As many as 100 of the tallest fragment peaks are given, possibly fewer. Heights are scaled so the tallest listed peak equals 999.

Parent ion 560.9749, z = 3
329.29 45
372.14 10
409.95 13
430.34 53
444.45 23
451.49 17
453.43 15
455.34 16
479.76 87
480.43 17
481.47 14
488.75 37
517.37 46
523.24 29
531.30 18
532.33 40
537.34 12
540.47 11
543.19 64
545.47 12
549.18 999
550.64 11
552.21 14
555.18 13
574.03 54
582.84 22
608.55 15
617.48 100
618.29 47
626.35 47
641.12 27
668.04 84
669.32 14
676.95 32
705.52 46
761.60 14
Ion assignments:
- y3, 329.29
- y4, 430.34
- b7-H2O^2+, 479.76
- b8^2+, 532.33
- b9-H2O^2+, 574.03
- b9^2+, 582.84
- b10-H2O^2+, 617.48
- b10^2+, 626.35
- b11-H2O^2+, 668.04
- b11^2+, 676.95
- y7, 705.52
Hits:
#1 [TMTpro]-LETLGSASTSTPGR	90%
Formula: C64[13C]7H122N18[15N]2O26
Calculated monoisotopic mass: 1679.9015 Da
Error: +0.8 ppm
Cleavages seen: 5 of 13
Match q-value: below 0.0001
Protein: Sororin (CDCA5, Q96FF9)
Protein positions: 149-162
Taxon: Homo sapiens
Observed mass: 1679.903 Da
Stretches of unproven order: L1-A7, P12-R14

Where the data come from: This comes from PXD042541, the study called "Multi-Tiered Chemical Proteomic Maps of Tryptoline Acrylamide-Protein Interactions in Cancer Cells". The sample originates from Homo sapiens. Human cancer cells treated with alkynylated stereoprobes; labelled proteins enriched and analysed by multiplexed chemoproteomic LC-MS/MS on Orbitrap Fusion/Eclipse. The protease used was trypsin. Fragmented by CID. Fragment tolerance: 0.5 m/z.